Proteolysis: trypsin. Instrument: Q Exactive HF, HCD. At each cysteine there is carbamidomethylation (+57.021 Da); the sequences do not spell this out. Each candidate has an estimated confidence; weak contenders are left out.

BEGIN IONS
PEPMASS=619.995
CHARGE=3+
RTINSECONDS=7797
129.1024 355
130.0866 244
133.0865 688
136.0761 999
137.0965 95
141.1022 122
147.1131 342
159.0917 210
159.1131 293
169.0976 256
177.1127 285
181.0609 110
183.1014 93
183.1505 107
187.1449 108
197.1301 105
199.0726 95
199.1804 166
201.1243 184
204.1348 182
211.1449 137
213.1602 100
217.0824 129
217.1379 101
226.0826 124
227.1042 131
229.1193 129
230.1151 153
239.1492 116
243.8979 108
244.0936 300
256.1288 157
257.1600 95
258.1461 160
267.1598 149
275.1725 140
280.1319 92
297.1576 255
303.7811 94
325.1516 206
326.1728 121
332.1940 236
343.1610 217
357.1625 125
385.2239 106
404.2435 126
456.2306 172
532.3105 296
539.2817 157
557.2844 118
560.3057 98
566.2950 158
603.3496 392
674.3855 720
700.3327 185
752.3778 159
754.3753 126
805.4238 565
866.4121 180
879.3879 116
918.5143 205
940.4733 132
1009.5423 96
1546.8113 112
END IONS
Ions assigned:
y1	147.11
y2	275.17
y3	332.19
y5	532.31
y6	603.35
y7	674.39
y8	805.42
y9	918.51
b2	244.09
b3	343.16
b9	940.47
y1-H2O	129.10
y1-NH3	130.09
y2-H2O	257.16
y2-NH3	258.15
b2-H2O	226.08
b3-H2O	325.15
b5-H2O	539.28
b7-H2O	754.38
int. AAS	230.12
int. SPA	256.13
Candidate sequences:
- ENVLTQSPAIMAASLGQK: 0.99
Monoisotopic mass: 1856.9666 Da
Explained intensity: 41%
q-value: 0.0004
Stretches of unproven order: E1-N2, L4-A9, S14-L15